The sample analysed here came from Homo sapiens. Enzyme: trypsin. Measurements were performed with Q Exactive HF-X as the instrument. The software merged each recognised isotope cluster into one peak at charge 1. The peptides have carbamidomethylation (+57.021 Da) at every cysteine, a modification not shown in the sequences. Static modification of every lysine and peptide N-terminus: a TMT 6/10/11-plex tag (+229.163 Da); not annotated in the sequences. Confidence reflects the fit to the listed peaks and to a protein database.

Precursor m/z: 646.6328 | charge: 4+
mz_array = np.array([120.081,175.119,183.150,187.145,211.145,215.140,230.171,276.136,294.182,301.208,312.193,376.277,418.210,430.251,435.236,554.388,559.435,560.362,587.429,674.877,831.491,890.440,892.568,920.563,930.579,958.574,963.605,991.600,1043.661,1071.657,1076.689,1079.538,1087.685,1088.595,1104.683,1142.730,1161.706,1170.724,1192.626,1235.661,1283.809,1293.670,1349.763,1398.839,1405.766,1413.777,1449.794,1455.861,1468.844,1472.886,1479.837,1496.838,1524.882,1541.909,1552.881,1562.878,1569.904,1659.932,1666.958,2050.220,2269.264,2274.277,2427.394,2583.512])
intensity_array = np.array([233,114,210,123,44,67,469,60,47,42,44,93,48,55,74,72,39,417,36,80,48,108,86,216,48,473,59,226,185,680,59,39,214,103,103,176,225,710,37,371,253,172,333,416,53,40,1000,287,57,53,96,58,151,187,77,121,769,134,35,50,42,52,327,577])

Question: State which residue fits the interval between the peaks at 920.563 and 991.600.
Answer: The distance between the peaks is 71.037, which fits the residue mass of alanine (A), 71.037.

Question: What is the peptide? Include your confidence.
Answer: {"KFGEAIGMGFPVKVPYR": 0.99}

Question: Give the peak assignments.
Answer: 120.081 = F immonium, 175.119 = y1, 230.171 = whole tag, 418.210 = y3-17, 435.236 = y3, 559.435 = a1, 587.429 = b1, 892.568 = a4, 920.563 = b4, 963.605 = a5, 991.600 = b5, 1076.689 = a6, 1087.685 = y7, 1104.683 = b6, 1161.706 = b7, 1349.763 = b9, 1468.844 = a10, 1479.837 = y11, 1496.838 = b10, 2050.220 = b13, 2583.512 = precursor

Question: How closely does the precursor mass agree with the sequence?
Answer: With a calculated m/z of 646.6327, the error comes to +0.2 ppm.

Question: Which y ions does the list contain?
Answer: y1, y3, y7 and y11.

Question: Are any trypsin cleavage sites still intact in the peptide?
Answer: The chain stayed uncut after K1 and K13, which makes 2.

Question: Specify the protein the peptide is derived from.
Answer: General transcription factor II-I (GTF2I, P78347), residues 879 to 895.